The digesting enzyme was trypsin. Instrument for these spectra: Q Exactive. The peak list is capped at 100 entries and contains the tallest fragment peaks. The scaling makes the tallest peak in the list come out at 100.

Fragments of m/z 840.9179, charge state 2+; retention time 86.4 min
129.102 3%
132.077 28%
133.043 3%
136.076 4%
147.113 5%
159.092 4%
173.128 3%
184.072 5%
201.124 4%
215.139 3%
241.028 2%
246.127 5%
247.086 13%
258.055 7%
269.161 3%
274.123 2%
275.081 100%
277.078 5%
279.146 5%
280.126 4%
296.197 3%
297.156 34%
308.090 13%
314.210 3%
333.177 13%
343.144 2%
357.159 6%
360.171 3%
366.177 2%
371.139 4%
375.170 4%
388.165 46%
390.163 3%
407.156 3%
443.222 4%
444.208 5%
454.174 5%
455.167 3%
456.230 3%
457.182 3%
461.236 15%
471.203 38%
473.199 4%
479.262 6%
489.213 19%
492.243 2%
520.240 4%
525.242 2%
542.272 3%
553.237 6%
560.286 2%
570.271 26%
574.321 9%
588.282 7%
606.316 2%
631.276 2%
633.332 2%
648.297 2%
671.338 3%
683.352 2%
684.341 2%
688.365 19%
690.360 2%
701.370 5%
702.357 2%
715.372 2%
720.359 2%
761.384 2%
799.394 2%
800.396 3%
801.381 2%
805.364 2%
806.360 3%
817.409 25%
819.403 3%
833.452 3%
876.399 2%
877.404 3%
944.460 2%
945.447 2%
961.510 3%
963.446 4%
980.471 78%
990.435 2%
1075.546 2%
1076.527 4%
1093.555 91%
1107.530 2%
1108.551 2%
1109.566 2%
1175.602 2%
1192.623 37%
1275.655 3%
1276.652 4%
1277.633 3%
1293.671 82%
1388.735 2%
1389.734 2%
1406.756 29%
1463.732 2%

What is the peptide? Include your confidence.
NC(+57.02)ITVIYENLQGEK
Match confidence: 0.99

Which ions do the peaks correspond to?
| m/z | ion |
|---|---|
| 129.102 | y(1)-H2O |
| 133.043 | immonium C(cam) |
| 136.076 | immonium Y |
| 147.113 | y(1) |
| 173.128 | internal-TV-CO |
| 201.124 | internal-TV |
| 215.139 | internal-IT |
| 246.127 | internal-C(+57.02)I-CO |
| 247.086 | a(2) |
| 258.055 | b(2)-NH3 |
| 274.123 | internal-C(+57.02)I |
| 275.081 | b(2) |
| 296.197 | internal-ITV-H2O |
| 314.210 | internal-ITV |
| 333.177 | y(3) |
| 357.159 | internal-C(+57.02)IT-H2O |
| 360.171 | a(3) |
| 371.139 | b(3)-NH3 |
| 375.170 | internal-C(+57.02)IT |
| 388.165 | b(3) |
| 407.156 | internal-YEN |
| 443.222 | y(4)-H2O |
| 444.208 | y(4)-NH3 |
| 461.236 | y(4) |
| 471.203 | b(4)-H2O |
| 489.213 | b(4) |
| 520.240 | internal-IYEN |
| 560.286 | a(5) |
| 570.271 | b(5)-H2O |
| 574.321 | y(5) |
| 588.282 | b(5) |
| 671.338 | y(6)-NH3 |
| 683.352 | b(6)-H2O |
| 684.341 | b(6)-NH3 |
| 688.365 | y(6) |
| 701.370 | b(6) |
| 799.394 | y(7)-H2O |
| 817.409 | y(7) |
| 963.446 | y(8)-NH3 |
| 980.471 | y(8) |
| 1075.546 | y(9)-H2O |
| 1076.527 | y(9)-NH3 |
| 1093.555 | y(9) |
| 1175.602 | y(10)-NH3 |
| 1192.623 | y(10) |
| 1275.655 | y(11)-H2O |
| 1276.652 | y(11)-NH3 |
| 1293.671 | y(11) |
| 1388.735 | y(12)-H2O |
| 1389.734 | y(12)-NH3 |
| 1406.756 | y(12) |

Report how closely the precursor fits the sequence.
Theoretical m/z 840.9167; mass error +1.4 ppm.

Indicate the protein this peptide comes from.
Secreted cystatin, putative (8053082, B7PKZ0, Ixodes scapularis), residues 110 to 123.

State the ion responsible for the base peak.
Ion b(2) is the peak at m/z 275.081: the first 2 residues (NC), charge 1+.

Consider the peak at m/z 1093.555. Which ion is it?
m/z 1093.555 is y(9): the last 9 residues (IYENLQGEK), charge 1+.